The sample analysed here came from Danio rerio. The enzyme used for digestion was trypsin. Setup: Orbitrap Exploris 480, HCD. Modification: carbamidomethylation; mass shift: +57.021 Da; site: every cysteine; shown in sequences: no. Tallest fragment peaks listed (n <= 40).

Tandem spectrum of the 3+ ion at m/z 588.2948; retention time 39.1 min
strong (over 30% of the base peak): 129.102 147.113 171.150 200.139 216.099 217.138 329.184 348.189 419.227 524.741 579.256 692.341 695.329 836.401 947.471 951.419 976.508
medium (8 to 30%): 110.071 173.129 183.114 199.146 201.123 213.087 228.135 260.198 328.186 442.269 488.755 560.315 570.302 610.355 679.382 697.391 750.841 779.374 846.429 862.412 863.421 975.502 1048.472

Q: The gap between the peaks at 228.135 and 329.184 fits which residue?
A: The spacing of 101.049 matches threonine (T), whose residue mass is 101.048.

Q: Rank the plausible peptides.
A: LNTVTVSPDGSLCASGGK - 99%

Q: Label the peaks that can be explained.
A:
y1 +K: 147.113
y4 +SGG: 348.189
y5 +A: 419.227
y6 +C: 579.256
y7 +L: 692.341
y8 +S: 779.374
y9 +G: 836.401
y10 +D: 951.419
y11 +P: 1048.472
y11(2+): 524.741
b2 +LN: 228.135
b3 +T: 329.184
y1-H2O: 129.102
b6-H2O: 610.355
b7-H2O: 697.391
a2: 200.139
TV-CO internal: 173.129
TV-H2O internal: 183.114
TV internal: 201.123
PD internal: 213.087
NT internal: 216.099

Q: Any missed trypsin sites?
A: None present.

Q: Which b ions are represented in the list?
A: b2 and b3.